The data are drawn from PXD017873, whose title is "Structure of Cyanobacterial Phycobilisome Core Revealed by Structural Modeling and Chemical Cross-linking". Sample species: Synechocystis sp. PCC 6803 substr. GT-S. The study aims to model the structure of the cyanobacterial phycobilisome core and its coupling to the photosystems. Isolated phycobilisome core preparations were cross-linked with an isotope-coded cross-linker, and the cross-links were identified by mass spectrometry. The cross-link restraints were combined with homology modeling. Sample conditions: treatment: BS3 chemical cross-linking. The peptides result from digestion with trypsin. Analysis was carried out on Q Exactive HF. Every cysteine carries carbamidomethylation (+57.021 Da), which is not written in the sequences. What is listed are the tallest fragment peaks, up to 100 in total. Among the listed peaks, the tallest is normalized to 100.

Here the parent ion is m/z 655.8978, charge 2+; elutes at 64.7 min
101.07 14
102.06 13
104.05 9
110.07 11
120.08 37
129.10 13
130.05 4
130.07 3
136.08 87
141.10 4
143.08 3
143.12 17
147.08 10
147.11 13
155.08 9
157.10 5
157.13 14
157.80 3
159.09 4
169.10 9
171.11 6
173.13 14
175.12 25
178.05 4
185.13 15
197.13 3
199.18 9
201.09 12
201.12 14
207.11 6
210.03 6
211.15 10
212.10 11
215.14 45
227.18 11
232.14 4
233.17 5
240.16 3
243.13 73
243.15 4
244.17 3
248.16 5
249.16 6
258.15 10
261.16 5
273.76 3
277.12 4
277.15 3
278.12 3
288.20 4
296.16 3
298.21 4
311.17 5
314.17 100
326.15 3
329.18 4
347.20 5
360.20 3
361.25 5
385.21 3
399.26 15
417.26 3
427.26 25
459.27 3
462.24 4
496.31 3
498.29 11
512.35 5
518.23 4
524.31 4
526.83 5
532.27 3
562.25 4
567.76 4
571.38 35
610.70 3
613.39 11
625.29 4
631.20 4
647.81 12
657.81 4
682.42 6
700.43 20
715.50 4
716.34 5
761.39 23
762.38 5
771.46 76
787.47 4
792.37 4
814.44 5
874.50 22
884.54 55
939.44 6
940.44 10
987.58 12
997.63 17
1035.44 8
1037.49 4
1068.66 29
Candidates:
1. LEALLAEPLLTK (secure, 99%)
Modifications: none
Molecular formula: C61H107N13O18
Calculated monoisotopic mass: 1309.7857 Da
Intensity explained: 51%
Bond coverage: 9 of 11
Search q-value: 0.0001
Taxon: Synechocystis sp.
Residues whose order the peaks leave open: L1-E2, P8-L9
Matched peaks: imm E (102.06), y1-H2O+ (129.10), y1+ (147.11), internal-AL-CO (157.13), internal-AL (185.13), internal-LL-CO (199.18), internal-EA (201.09), internal-PL (211.15), a2+ (215.14), internal-LL (227.18), b2+ (243.13), y2+ (248.16), b3-H2O+ (296.16), internal-ALL (298.21), b3+ (314.17), y3+ (361.25), a4+ (399.26), b4+ (427.26), y5+ (571.38), y6-H2O+ (682.42), y6+ (700.43), y7+ (771.46), y8+ (884.54), y9+ (997.63), y10+ (1068.66)